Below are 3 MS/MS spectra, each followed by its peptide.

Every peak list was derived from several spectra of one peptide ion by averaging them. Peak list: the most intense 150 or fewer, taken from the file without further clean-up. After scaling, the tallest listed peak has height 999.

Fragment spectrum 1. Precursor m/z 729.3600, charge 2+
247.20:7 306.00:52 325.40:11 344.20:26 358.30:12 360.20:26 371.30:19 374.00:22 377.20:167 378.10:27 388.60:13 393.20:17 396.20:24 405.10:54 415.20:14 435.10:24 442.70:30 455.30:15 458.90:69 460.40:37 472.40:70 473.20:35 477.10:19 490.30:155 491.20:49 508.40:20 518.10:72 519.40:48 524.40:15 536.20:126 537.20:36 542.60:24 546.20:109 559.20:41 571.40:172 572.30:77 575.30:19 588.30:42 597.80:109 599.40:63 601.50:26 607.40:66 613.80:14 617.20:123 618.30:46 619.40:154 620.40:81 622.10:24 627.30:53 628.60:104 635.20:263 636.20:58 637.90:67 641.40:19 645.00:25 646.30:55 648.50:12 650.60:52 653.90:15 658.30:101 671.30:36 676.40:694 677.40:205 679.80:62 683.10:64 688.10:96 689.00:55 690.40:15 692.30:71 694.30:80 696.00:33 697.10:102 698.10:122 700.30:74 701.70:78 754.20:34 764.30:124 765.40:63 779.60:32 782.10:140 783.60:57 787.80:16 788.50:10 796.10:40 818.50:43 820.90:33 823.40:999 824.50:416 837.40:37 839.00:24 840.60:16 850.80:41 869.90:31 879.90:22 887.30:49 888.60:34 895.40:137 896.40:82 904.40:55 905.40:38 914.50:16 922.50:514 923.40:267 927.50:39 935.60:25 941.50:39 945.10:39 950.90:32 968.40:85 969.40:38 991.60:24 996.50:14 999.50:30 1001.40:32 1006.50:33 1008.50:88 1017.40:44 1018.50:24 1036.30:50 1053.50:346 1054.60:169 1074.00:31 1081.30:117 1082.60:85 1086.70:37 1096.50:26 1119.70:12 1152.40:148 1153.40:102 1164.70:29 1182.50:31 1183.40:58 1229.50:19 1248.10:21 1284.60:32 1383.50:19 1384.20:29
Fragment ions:
mz,ion
377.20,y3
490.30,y4
619.40,y5
676.40,y6
823.40,y7
922.50,y8
1053.50,y9
306.00,b3
405.10,b4
536.20,b5
635.20,b6
968.40,b9
1182.50,b11
360.20,y3-NH3
658.30,y6-H2O
904.40,y8-H2O
617.20,b6-H2O
764.30,b7-H2O
378.10,y3 13C
491.20,y4 13C
537.20,b5 13C
618.30,b6-H2O 13C
620.40,y5 13C
636.20,b6 13C
677.40,y6 13C
765.40,b7-H2O 13C
824.50,y7 13C
923.40,y8 13C
969.40,b9 13C
1054.60,y9 13C
Best candidate: TGM(ox)VMVFGEITTR 99%
Modifications: oxidation on M3
Backbone bonds with an ion: 9 of 12

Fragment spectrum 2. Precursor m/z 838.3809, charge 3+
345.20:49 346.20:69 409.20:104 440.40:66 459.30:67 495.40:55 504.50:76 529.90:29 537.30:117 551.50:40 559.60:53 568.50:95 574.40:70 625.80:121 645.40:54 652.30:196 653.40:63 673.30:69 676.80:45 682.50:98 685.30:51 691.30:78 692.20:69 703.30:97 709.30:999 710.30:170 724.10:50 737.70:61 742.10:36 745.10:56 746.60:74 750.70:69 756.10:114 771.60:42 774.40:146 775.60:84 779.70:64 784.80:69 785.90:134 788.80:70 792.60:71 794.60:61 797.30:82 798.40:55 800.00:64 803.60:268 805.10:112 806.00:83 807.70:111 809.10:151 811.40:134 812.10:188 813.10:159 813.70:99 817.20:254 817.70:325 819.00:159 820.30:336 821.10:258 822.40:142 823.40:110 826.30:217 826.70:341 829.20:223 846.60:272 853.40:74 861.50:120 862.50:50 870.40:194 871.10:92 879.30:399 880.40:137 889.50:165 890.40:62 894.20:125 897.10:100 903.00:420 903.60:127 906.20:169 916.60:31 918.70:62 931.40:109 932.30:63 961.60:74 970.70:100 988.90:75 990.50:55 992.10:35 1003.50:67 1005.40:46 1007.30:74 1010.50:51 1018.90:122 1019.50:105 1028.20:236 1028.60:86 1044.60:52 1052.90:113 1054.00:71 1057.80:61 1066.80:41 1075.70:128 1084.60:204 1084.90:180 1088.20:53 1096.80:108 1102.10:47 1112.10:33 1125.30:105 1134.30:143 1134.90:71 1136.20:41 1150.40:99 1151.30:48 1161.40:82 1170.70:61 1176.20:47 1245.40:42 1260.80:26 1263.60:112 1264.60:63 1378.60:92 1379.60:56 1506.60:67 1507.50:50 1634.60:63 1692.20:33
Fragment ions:
mz,ion
409.20,y3
537.30,y4
652.30,y5
709.30,y6
822.40,y7
879.30,y8
568.50,y10++
625.80,y11++
682.50,y12++
756.10,y13++
870.40,y15++
906.20,y16++
970.70,y17++
1028.20,y18++
1084.60,y19++
1134.30,y20++
346.20,b3
459.30,b4
574.40,b5
703.30,b6
774.40,b7
889.50,b8
1003.50,b9
1150.40,b10
1263.60,b11
1378.60,b12
1506.60,b13
817.70,b14++
846.60,b15++
903.00,b16++
931.40,b17++
1052.90,b19++
1096.80,b20++
691.30,y6-H2O
1018.90,y18-H2O++
809.10,b14-H2O++
653.40,y5 13C
710.30,y6 13C
775.60,b7 13C
880.40,y8 13C
890.40,b8 13C
1151.30,b10 13C
1264.60,b11 13C
1379.60,b12 13C
1507.50,b13 13C
Best candidate: VFVLDEADNM(ox)LDQQGLGDQSM(ox)R 99%
Modifications: oxidation on M10 and oxidation on M21
Backbone bonds with an ion: 19 of 21

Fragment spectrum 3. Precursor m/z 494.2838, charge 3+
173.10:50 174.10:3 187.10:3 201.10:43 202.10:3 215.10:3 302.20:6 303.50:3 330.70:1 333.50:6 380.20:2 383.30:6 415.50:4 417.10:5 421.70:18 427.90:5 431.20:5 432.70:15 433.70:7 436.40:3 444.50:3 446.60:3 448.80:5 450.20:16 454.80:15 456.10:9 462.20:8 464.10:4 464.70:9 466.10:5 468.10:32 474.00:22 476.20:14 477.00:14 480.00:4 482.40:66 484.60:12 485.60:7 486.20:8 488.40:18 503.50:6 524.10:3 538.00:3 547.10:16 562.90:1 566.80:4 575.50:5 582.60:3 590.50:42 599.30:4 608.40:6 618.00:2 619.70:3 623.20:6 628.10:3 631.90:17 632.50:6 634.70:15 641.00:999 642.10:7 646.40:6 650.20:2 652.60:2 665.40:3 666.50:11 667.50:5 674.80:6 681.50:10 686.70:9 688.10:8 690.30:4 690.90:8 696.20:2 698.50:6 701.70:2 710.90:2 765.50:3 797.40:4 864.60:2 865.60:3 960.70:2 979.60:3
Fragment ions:
mz,ion
590.50,y10++
641.00,y11++
201.10,b2
173.10,a2
Best candidate: TVTSLDVVYSLKR 90%
Modifications: none
Backbone bonds with an ion: 2 of 12

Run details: organism=Schizosaccharomyces pombe. Fragmentation used: CID. Low-resolution MS/MS; allow 0.5 m/z on fragment masses.